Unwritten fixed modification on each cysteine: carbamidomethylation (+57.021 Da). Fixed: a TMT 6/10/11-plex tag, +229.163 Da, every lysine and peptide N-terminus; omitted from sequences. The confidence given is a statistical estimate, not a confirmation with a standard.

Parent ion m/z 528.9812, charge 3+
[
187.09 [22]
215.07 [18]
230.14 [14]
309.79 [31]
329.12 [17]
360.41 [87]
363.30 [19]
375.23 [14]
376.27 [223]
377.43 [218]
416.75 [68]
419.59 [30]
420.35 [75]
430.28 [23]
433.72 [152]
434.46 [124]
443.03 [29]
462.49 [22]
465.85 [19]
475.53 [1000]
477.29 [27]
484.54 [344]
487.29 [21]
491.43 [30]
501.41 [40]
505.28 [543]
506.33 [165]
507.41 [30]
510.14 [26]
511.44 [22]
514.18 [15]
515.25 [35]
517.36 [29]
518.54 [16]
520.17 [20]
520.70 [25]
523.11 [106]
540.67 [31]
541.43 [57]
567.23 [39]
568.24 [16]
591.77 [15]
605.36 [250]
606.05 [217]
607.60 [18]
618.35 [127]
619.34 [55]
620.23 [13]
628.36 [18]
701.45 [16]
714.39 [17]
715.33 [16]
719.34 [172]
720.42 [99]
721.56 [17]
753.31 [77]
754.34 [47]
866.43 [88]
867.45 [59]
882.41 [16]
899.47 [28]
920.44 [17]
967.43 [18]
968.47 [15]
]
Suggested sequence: HEAWITLEK, 99%
Modifications: only the fixed ones; Precursor error: +8.9 ppm; Matched intensity: 73%; Source protein: Small ribosomal subunit protein bS1 (rpsA, P0AG69); Order not fixed by the main ion series: H1-A3
Fragment annotation:
376.27 y1 +K
505.28 y2 +E
618.35 y3 +L
309.79 y3++
719.34 y4 +T
360.41 y4++
416.75 y5++ +I
567.23 b3 +HEA
753.31 b4 +W
866.43 b5 +I
433.72 b5++
967.43 b6 +T
484.54 b6++
540.67 b7++ +L
605.36 b8++ +E
487.29 y2-H2O
475.53 b6-H2O++
523.11 p-H2O+++
506.33 y2 isotope
568.24 b3 isotope
619.34 y3 isotope
720.42 y4 isotope
754.34 b4 isotope
867.45 b5 isotope

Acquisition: Organism of origin: Escherichia coli. Conditions of this sample: strain: DH5-alpha; material: cell lysate digest; medium: LB broth. Digested with trypsin. How were the spectra acquired? On Orbitrap Fusion, using CID. MS2 resolution: low (0.5 m/z tolerance).